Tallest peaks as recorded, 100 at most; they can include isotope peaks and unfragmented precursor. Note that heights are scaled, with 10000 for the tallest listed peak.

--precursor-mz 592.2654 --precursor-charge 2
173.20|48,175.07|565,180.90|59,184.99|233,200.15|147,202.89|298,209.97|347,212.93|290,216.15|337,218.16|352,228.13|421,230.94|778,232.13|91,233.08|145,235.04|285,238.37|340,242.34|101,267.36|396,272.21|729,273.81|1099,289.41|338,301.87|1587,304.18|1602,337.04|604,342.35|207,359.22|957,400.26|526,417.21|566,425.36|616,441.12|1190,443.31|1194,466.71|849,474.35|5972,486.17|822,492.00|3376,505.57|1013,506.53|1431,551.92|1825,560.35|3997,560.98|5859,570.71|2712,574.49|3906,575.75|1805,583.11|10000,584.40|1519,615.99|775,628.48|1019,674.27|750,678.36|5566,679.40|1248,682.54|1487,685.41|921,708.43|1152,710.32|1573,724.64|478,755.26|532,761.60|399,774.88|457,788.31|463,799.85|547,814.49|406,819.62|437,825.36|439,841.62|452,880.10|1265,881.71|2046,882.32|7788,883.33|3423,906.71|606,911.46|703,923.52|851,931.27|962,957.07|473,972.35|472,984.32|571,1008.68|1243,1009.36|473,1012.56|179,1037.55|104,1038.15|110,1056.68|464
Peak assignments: 583.11: precursor-H2O^2+, 882.32: y8, 474.35: y4, 678.36: y6, 883.33: y8 M+1, 304.18: y2, 710.32: b7, 679.40: y6 M+1, 359.22: b4, 230.94: b2, 417.21: y3, 175.07: y1, 400.26: y3-NH3, 1009.36: b10, 825.36: y7, 212.93: b2-H2O
Peptide candidates: {"(+42.01)-MGAGM(+15.99)GFGLER": "85%", "anything else": "15%"}
Mass error: +0.1 ppm
Explained intensity: 41%
Backbone bonds with an ion: 8 of 10
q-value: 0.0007
Source protein: Heterogeneous nuclear ribonucleoprotein M (HNRNPM, P52272)
Neutral mass: 1182.516 Da
Residues the ladder does not order: M1-G2, G6-F7

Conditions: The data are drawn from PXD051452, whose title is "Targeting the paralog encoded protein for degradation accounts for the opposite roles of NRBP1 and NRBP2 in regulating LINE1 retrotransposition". The material is from Homo sapiens. Conditions of this sample: strain: MCF-7; material: cells; extract: immunoprecipitate, in-gel trypsin digest. Digest: trypsin. Fragments were measured at unit resolution, so match them within 0.5 m/z.